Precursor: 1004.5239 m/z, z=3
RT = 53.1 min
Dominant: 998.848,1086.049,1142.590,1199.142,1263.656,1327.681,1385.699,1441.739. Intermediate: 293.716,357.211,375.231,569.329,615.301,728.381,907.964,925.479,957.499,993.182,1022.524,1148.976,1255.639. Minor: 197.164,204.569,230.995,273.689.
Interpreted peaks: 357.211 (b3), 375.231 (y3), 569.329 (y9 2+), 615.301 (b5), 728.381 (b6), 907.964 (y15 2+), 957.499 (y16 2+), 998.848 (prec-NH3 3+), 1086.049 (y18 2+), 1142.590 (y19 2+), 1199.142 (y20 2+), 1263.656 (y21 2+), 1385.699 (y23 2+)
Peptide call: KIDEEILQEVINMGFDRNHLIESLR - highly likely, 90%
Formula: C131H215N37O42S
Calculated monoisotopic mass: 3010.5546 Da
Explained intensity: 78%
Cleavages seen: 10 of 24
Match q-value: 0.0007
Observed mass: 3010.550 Da

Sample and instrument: The sample material stems from Arabidopsis thaliana. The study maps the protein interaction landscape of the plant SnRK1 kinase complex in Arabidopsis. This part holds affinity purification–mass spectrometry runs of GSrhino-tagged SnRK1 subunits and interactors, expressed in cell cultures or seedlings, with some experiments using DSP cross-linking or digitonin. Proteolytic enzyme: trypsin.